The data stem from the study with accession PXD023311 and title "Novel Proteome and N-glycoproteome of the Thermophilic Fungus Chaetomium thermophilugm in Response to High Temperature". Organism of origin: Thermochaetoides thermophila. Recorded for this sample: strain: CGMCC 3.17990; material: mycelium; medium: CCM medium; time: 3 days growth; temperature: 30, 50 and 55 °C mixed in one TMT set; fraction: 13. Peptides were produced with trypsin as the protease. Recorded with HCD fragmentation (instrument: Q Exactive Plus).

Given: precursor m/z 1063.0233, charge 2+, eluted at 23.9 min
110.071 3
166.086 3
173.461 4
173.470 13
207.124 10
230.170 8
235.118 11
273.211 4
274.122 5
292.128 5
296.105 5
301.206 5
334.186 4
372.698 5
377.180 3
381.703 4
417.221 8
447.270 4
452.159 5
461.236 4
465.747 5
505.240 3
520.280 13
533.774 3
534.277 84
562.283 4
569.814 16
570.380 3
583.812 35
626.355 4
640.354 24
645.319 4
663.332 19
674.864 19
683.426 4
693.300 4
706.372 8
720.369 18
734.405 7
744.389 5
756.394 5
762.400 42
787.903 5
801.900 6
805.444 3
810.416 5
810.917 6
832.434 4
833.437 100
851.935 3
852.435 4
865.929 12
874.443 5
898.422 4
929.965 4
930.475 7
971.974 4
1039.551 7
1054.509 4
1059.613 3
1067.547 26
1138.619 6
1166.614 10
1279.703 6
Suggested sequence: (+229.16)-AC(+57.02)TTVAPHVLC(+57.02)YQQTF (99%)
Mods: a TMT 6/10/11-plex tag on the N-terminus, carbamidomethylation on C2 and carbamidomethylation on C11
Molecular formula: C91[13C]4H146N23[15N]O27S2
Error: -0.7 ppm
Matched intensity: 76%
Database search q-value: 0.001
Source protein: Glucoamylase (CTHT_0002240, G0RZA2)
Residues: 279-294
Protein's organism: Chaetomium thermophilum
Precursor neutral mass: 2124.032 Da
Specificity: one end was not made by the enzyme
Fragment annotation: y1 +F at 166.086, b1 +(+229.16)-A at 301.206, b2 +C(+57.02) at 461.236, b3 +T at 562.283, b4 +T at 663.332, b5 +V at 762.400, b6 +A at 833.437, b8 +PH at 1067.547, b8++ at 534.277, b9 +V at 1166.614, b9++ at 583.812, b10 +L at 1279.703, b10++ at 640.354, b11++ +C(+57.02) at 720.369, b12++ +Y at 801.900, b13++ +Q at 865.929, b14++ +Q at 929.965, y3-H2O at 377.180, y4-H2O at 505.240, b4-H2O at 645.319, b5-H2O at 744.389, b15-NH3++ at 971.974, a1 at 273.211, a5 at 734.405, a6 at 805.444, a8 at 1039.551, a9 at 1138.619, p-NH3++ at 1054.509, int PH-CO at 207.124, int PH at 235.118, int LC(+57.02) at 274.122, int YQ at 292.128, int PHV at 334.186, int PHVL at 447.270, int C(+57.02)YQ at 452.159, imm H at 110.071, tag ion at 230.170, b14++ M+1 at 930.475